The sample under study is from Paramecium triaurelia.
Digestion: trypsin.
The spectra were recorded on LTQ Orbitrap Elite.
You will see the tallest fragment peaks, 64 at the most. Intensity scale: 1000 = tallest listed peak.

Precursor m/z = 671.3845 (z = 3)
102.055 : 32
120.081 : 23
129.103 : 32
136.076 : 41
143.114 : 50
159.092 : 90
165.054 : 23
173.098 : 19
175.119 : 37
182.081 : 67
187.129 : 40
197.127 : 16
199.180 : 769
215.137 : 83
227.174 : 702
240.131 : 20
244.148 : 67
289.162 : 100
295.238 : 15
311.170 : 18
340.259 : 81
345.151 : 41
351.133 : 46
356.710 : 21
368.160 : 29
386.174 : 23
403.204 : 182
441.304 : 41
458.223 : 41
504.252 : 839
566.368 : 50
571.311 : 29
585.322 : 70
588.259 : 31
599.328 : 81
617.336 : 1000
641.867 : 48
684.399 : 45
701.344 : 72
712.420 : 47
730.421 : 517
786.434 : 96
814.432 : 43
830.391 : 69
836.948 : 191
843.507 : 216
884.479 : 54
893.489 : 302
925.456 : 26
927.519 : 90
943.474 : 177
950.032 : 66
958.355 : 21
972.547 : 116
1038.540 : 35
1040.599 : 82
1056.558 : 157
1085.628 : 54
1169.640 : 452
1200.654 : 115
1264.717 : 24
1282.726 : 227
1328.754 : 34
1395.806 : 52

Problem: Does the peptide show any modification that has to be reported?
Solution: None to report.

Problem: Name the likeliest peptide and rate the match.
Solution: LLITNEKDLELLLTNNR
P(correct): 99%

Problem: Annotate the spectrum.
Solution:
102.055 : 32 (imm(E))
120.081 : 23 (unknown)
129.103 : 32 (unknown)
136.076 : 41 (unknown)
143.114 : 50 (unknown)
159.092 : 90 (unknown)
165.054 : 23 (unknown)
173.098 : 19 (unknown)
175.119 : 37 (y1)
182.081 : 67 (unknown)
187.129 : 40 (unknown)
197.127 : 16 (IT-H2O internal)
199.180 : 769 (a2)
215.137 : 83 (IT internal)
227.174 : 702 (b2)
240.131 : 20 (unknown)
244.148 : 67 (unknown)
289.162 : 100 (y2)
295.238 : 15 (unknown)
311.170 : 18 (unknown)
340.259 : 81 (b3)
345.151 : 41 (unknown)
351.133 : 46 (unknown)
356.710 : 21 (y6-H2O²⁺)
368.160 : 29 (unknown)
386.174 : 23 (y3-NH3)
403.204 : 182 (y3)
441.304 : 41 (b4)
458.223 : 41 (ITNE internal)
504.252 : 839 (y4)
566.368 : 50 (unknown)
571.311 : 29 (unknown)
585.322 : 70 (b10²⁺)
588.259 : 31 (unknown)
599.328 : 81 (y5-H2O)
617.336 : 1000 (y5)
641.867 : 48 (b11²⁺)
684.399 : 45 (b6)
701.344 : 72 (unknown)
712.420 : 47 (unknown)
730.421 : 517 (y6)
786.434 : 96 (unknown)
814.432 : 43 (unknown)
830.391 : 69 (unknown)
836.948 : 191 (y14²⁺)
843.507 : 216 (y7)
884.479 : 54 (y15-H2O²⁺)
893.489 : 302 (y15²⁺)
925.456 : 26 (unknown)
927.519 : 90 (b8)
943.474 : 177 (unknown)
950.032 : 66 (y16²⁺)
958.355 : 21 (unknown)
972.547 : 116 (y8)
1038.540 : 35 (unknown)
1040.599 : 82 (b9)
1056.558 : 157 (unknown)
1085.628 : 54 (y9)
1169.640 : 452 (b10)
1200.654 : 115 (y10)
1264.717 : 24 (b11-H2O)
1282.726 : 227 (b11)
1328.754 : 34 (y11)
1395.806 : 52 (b12)

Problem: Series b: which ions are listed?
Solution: b2, b3, b4, b6, b8, b9, b10, b11 and b12.

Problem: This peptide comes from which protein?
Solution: 60S ribosomal protein L32 (POCTA_138.1.T0150154, A0A8S1SQ99, Paramecium octaurelia), residues 77 to 93 (not unique: other genes encoding it, 11).

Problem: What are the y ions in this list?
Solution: y1, y2, y3, y4, y5, y6, y7, y8, y9, y10, y11, y14, y15 and y16.